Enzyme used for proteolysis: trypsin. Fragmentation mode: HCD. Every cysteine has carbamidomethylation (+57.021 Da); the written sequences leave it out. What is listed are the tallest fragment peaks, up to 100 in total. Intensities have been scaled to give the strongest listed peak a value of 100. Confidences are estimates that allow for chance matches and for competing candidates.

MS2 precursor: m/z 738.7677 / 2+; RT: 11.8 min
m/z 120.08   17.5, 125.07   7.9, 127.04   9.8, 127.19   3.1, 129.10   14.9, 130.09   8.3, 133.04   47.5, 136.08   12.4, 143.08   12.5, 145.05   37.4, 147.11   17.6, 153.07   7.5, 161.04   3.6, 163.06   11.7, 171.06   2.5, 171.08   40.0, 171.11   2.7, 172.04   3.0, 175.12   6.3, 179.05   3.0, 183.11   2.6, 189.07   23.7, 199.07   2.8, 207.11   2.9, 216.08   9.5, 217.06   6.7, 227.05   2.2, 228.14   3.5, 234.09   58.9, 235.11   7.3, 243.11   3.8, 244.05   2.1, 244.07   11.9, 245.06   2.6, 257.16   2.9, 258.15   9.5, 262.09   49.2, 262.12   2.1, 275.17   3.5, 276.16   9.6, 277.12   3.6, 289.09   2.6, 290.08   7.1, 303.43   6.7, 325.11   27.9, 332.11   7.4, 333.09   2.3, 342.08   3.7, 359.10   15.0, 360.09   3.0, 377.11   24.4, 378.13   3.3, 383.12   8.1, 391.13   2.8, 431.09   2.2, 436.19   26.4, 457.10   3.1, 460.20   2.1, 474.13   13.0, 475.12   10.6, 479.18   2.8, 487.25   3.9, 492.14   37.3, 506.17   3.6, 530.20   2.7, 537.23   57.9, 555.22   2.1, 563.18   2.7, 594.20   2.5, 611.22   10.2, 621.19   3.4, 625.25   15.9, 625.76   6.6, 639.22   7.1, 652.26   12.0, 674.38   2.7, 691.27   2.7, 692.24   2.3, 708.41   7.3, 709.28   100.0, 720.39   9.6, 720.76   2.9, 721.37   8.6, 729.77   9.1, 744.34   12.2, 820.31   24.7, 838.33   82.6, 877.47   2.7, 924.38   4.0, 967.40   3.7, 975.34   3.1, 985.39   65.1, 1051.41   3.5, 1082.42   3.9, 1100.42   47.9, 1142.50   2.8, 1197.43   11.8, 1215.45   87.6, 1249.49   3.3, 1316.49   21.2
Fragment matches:
- imm(F), 120.08
- y1-H2O, 129.10
- y1-NH3, 130.09
- a1, 133.04
- y1, 147.11
- a2, 234.09
- b2-H2O, 244.07
- y2-H2O, 258.15
- b2, 262.09
- y2, 276.16
- int FE, 277.12
- int CE, 290.08
- int TDD, 332.11
- b3-H2O, 359.10
- b3, 377.11
- int DDF, 378.13
- int TCE, 391.13
- y3, 436.19
- b4-H2O, 474.13
- int TDDF, 479.18
- b4, 492.14
- y4, 537.23
- b5-H2O, 621.19
- y5, 652.26
- y6-H2O, 691.27
- y6, 709.28
- prec-H2O(2+), 729.77
- y7-H2O, 820.31
- y7, 838.33
- y8, 985.39
- y9, 1100.42
- y10-H2O, 1197.43
- y10, 1215.45
- y11, 1316.49
Leading candidate: CTDDFEGDTCEK [secure]
Modifications: only the fixed ones | Theoretical neutral mass: 1475.5181 Da | Bond coverage: 11 of 11 | Order not shown by the fragments: none